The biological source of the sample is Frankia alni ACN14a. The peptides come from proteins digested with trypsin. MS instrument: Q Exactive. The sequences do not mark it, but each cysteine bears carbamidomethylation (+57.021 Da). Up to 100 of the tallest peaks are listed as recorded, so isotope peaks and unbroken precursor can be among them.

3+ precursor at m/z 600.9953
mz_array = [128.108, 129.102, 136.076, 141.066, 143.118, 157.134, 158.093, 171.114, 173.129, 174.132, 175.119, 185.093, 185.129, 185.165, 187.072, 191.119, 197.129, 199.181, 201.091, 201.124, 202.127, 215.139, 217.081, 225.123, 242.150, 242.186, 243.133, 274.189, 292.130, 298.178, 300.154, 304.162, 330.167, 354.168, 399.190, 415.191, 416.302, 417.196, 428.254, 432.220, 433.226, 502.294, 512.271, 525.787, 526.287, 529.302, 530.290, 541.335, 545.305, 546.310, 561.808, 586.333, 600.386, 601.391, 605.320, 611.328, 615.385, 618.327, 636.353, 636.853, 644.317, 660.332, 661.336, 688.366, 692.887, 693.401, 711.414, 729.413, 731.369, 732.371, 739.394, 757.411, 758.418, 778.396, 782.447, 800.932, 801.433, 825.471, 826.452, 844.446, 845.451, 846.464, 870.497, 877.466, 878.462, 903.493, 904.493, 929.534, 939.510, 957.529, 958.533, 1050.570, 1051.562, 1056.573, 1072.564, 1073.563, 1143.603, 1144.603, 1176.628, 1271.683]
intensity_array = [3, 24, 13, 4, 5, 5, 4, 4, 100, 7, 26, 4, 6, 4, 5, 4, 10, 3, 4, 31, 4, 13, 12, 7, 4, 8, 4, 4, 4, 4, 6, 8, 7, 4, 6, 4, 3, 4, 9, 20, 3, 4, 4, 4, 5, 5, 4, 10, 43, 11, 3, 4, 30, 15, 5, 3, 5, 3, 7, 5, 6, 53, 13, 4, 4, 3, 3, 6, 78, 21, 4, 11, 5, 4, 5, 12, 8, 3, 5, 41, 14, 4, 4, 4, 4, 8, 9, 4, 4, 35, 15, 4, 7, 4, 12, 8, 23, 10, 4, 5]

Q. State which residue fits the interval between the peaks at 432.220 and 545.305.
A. The residue mass of leucine or isoleucine (L/I) is 113.084, which matches the gap of 113.085.

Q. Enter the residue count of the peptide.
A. It contains 16 residues.

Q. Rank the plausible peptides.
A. SLSELKADLLADLQER [99%]

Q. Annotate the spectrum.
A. 173.129 a2, 731.369 y6, 660.332 y5, 545.305 y4, 844.446 b8, 957.529 b9, 201.124 b2, 175.119 y1, 1143.603 y10, 732.371 y6 iso1, 432.220 y3, 958.533 b9 iso1, 845.451 b8 iso1, 661.336 y5 iso1, 215.139 EL-CO internal, 217.081 SE internal, 1072.564 y9, 800.932 y14^2, 546.310 y4 iso1, 757.411 y13^2, 1144.603 y10 iso1, 428.254 LKAD internal, 801.433 y14^2 iso1, 304.162 y2, 242.186 LK internal, 1073.563 y9 iso1, 174.132 a2 iso1, 636.353 y11^2, 330.167 LSE internal, 225.123 EL-H2O internal, 729.413 b7, 399.190 b4-H2O, 185.129 LA internal, 300.154 ADL internal, 157.134 LA-CO internal, 636.853 y11^2 iso1, 187.072 AD internal, 417.196 b4, 929.534 a9, 939.510 b9-H2O, 692.887 y12^2, 243.133 EL internal, 415.191 y3-NH3, 512.271 b5-H2O, 242.150 LQ internal, 158.093 y1-NH3, 202.127 b2 iso1, 433.226 y3 iso1

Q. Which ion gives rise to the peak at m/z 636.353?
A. Assignment for m/z 636.353: y11^2, i.e. the last 11 residues (KADLLADLQER), charge 2+.